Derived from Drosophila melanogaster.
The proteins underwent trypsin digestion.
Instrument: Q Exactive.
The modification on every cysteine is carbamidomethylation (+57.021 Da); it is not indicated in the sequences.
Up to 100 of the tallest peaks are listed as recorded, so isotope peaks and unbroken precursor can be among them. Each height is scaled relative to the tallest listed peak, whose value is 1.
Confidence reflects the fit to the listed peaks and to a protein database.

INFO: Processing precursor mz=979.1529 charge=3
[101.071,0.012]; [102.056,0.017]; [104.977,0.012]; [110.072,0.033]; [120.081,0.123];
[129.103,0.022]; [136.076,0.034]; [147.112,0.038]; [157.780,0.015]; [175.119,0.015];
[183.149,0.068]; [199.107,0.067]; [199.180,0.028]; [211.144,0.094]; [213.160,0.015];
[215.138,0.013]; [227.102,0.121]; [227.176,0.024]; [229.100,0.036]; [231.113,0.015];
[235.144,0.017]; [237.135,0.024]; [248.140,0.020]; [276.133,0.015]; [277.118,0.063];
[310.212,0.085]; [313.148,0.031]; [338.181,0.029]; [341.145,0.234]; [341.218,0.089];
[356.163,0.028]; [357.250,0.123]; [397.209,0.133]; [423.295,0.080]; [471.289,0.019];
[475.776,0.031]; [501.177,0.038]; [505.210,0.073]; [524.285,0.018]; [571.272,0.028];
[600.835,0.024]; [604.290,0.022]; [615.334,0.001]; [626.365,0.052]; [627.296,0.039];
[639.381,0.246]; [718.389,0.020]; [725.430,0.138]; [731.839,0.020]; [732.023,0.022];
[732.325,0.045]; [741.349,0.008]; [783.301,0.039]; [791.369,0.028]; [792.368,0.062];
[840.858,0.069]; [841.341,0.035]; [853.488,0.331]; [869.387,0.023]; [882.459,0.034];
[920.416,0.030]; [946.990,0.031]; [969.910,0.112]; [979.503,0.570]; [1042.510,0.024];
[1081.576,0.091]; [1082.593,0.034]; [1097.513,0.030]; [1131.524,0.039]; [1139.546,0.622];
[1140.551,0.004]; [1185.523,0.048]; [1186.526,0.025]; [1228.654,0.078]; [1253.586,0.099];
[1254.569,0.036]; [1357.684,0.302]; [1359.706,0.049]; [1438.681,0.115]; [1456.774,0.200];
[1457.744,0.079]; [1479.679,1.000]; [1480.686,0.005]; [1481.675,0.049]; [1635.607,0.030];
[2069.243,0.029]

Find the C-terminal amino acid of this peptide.
Lysine (K).

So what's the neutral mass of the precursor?
Evaluating 3 × (m/z − 1.00728) gives 2934.437 Da.

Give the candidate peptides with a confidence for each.
LLYVHVQPMFEVPENPCNEPANPIK - very high

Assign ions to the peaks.
y13 1479.679
y10 1139.546
b7 853.488
b11 1357.684
y6 639.381
int PEN 341.145
b12 1456.774
b6 725.430
imm. F 120.081
y3 357.250
int PE 227.102
y11 1253.586
int PI 211.144
b9 1081.576
b10 1228.654
int PMFE 505.210
int PI-28 183.149
int PE-28 199.107
int FE 277.118
b5 626.365
y11^2 627.296
y1 147.112
int PM 229.100
imm. Y 136.076
y8 882.459
imm. H 110.072
b8^2 475.776
y19-17^2 1097.513
a2 199.180
y9 1042.510
b2 227.176
int VH 237.135
y1-18 129.103
y13-17^2 731.839
y4 471.289
imm. E 102.056
imm. Q 101.071
y13 M+1 1480.686
y10 M+1 1140.551

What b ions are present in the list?
b2, b5, b6, b7, b8, b9, b10, b11 and b12.

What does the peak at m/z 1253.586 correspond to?
m/z 1253.586 is labelled y11, which refers to the last 11 residues (NPCNEPANPIK), charge 1+.